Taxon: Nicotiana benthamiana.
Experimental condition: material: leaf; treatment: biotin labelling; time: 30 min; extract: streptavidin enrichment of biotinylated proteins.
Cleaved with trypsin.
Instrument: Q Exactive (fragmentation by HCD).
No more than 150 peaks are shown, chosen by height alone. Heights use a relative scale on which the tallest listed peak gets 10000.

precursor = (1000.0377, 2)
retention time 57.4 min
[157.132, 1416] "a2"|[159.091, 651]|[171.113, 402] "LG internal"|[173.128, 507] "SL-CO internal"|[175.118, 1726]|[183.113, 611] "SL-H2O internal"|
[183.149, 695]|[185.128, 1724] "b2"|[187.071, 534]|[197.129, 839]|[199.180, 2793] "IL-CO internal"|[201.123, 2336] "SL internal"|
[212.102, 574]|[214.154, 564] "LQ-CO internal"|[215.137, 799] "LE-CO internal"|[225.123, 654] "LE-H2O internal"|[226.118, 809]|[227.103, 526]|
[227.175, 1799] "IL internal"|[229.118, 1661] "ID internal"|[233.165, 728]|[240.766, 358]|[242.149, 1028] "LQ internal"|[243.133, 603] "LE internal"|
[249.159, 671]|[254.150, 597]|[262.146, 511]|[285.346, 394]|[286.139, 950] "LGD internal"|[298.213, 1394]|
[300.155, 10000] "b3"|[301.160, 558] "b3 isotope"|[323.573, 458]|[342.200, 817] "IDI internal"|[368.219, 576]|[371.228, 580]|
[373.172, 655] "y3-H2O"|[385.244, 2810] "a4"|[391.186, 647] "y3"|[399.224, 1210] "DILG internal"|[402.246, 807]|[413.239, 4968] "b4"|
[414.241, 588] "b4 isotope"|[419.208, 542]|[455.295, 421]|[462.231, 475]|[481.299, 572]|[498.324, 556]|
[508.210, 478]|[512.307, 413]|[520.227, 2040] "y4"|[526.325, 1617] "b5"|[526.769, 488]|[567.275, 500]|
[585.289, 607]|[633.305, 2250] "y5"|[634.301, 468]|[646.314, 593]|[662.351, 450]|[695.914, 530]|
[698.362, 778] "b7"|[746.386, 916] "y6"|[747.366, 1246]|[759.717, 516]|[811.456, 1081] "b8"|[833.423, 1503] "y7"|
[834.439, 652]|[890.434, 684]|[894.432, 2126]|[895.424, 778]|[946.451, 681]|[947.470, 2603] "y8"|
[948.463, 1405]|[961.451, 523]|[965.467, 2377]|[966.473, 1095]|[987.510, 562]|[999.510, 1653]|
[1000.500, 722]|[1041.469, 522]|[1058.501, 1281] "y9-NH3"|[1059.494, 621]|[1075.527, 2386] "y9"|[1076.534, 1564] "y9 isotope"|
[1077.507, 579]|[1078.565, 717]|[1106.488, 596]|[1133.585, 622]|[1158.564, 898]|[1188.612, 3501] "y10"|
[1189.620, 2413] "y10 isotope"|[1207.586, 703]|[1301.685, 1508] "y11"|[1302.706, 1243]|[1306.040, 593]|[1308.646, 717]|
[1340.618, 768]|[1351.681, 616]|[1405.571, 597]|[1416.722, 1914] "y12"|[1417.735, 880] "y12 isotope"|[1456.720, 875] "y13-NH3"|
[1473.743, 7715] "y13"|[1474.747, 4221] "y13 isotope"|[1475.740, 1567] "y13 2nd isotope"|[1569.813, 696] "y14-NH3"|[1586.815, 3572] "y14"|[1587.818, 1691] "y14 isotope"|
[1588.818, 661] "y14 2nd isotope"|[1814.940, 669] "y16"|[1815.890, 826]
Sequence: AIDILGDILQNSLLEEDK
Confidence: 99%
Modified residues: none | Calculated monoisotopic mass: 1998.0521 Da | Intensity explained: 66% | Backbone bonds with an ion: 14 of 17 | Order not fixed by the main ion series: A1-I2, E16-K18